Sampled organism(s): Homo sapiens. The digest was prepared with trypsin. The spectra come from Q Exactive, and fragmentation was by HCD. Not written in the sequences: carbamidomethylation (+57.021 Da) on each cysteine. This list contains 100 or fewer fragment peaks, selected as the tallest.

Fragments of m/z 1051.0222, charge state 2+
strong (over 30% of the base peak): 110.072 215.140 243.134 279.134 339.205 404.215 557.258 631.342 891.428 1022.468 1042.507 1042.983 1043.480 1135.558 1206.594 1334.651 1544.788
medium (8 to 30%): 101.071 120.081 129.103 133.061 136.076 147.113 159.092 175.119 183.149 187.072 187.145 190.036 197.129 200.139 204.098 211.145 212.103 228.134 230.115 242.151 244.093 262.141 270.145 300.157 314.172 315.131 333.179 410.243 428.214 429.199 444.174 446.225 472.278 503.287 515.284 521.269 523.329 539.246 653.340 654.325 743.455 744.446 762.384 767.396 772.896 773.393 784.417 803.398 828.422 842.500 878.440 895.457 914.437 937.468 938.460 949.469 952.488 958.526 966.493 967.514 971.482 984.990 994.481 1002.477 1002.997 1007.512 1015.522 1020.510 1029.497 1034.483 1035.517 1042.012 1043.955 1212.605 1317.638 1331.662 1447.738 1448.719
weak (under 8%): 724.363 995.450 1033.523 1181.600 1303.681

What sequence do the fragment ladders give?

Converting the precursor at m/z 1051.0222 (2+) to neutral mass gives 2100.030 Da.

y ions, from the C-terminus, starting at water plus a proton (19.018):
y1 147.113: +128.095 = K
y2 262.141: +115.028 = D
y3 333.179: +71.038 = A
y4 404.215: +71.036 = A
y5 503.287: +99.072 = V
y 631.342: +128.055 = maybe Q, or A + G; order not shown
y 762.384: +131.042 = M
y 891.428: +129.044 = E
y 1022.468: +131.040 = M
y 1135.558: +113.090 = L/I
y 1206.594: +71.036 = A
y 1334.651: +128.057 = Q
y 1447.738: +113.087 = L/I
y 1544.788: +97.050 = P
Interval from the last y ion to the full peptide (MH+): 556.25 = a stretch of undetermined residues

With a proton (1.007) as the starting point, the b ladder from the N-terminus reads:
b2 243.134: +242.127 = maybe E + L/I, or K + N; order not shown
b3 314.172: +71.038 = A
b4 429.199: +115.027 = D
b5 557.258: +128.059 = Q
b7 767.396: +210.138 = maybe L/I + P; order not shown
b8 895.457: +128.061 = Q
b9 966.493: +71.036 = A

The steps fix [gap 242.127]ADQPLQALMEM[gap 128.055]VAADK, where a mass stands for residues that they leave open. Read L as L or I.

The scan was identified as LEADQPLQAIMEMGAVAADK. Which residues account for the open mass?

LE weighs 242.127, for the gap of 242.127.
GA weighs 128.059, for the gap of 128.055.
Peptide mass: 2100.023 Da (calculated).

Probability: 0.99
Fragment assignments: 147.113 [y1+] | 262.141 [y2+] | 333.179 [y3+] | 404.215 [y4+] | 503.287 [y5+] | 631.342 [y7+] | 762.384 [y8+] | 891.428 [y9+] | 1022.468 [y10+] | 1135.558 [y11+] | 1206.594 [y12+] | 1334.651 [y13+] | 1447.738 [y14+] | 724.363 [y14++] | 1544.788 [y15+] | 772.896 [y15++] | 994.481 [y19++] | 243.134 [b2+] | 314.172 [b3+] | 429.199 [b4+] | 557.258 [b5+] | 767.396 [b7+] | 895.457 [b8+] | 966.493 [b9+] | 129.103 [y1-H2O+] | 539.246 [b5-H2O+] | 949.469 [b9-NH3+] | 215.140 [a2+] | 1042.012 [precursor-H2O++] | 1042.507 [precursor-NH3++] | 183.149 [int(PL-CO)] | 187.072 [int(AD)] | 211.145 [int(PL)] | 228.134 [int(GAV)] | 242.151 [int(LQ)] | 244.093 [int(DQ)] | 315.131 [int(ADQ)] | 339.205 [int(QPL)] | 410.243 [int(PLQA)] | 444.174 [int(EADQ)] | 523.329 [int(PLQAI)] | 101.071 [immonium Q] | 773.393 [y15++ M+1]